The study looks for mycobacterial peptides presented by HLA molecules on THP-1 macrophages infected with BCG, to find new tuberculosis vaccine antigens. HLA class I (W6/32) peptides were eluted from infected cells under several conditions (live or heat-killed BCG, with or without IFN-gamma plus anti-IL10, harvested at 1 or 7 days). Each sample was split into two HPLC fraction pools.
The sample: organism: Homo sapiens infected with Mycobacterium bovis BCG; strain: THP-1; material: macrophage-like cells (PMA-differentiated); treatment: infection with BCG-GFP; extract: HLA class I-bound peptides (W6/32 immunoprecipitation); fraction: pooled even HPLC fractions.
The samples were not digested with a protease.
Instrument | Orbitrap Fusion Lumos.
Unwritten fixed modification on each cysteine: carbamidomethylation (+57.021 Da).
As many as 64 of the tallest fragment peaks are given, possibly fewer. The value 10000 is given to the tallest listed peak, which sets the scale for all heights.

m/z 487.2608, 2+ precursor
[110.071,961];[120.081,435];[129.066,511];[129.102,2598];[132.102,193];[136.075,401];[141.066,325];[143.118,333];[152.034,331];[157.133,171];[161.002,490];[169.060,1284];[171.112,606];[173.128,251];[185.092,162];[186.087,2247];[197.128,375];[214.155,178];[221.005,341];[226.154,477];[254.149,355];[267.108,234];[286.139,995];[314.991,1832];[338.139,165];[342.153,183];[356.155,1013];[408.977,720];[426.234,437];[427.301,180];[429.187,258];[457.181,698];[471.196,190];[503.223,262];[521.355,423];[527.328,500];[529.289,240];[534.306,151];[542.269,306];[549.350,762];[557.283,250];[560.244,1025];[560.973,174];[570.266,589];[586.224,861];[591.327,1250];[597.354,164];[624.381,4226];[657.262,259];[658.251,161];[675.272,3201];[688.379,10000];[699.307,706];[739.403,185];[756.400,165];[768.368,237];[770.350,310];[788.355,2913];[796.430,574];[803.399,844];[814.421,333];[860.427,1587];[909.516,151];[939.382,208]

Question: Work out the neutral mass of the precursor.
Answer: Multiplying (m/z − 1.00728) by 2 gives a neutral mass of 972.507 Da.

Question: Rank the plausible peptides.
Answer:
- LGDPGM(ox)RVL 0.99

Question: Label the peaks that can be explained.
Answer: y1 (132.102); a2 (143.118); b2 (171.112); b3 (286.139); y5-CH4SO (527.328); y4 (534.306); PGM(ox)RV internal (557.283); y5 (591.327); y6-CH4SO (624.381); y6 (688.379); y7-CH4SO (739.403); y8-CH4SO (796.430); y7 (803.399); y8 (860.427)

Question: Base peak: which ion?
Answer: The peak at m/z 688.379 is the ion y6, which here means the last 6 residues (PGMRVL), charge 1+.

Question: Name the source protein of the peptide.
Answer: NACHT, LRR and PYD domains-containing protein 3 (NLRP3, Q96P20, Homo sapiens), residues 753 to 761.

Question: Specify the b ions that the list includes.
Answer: b2 and b3.

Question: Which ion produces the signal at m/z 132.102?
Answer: It is y1 at m/z 132.102: the last residue (L), charge 1+.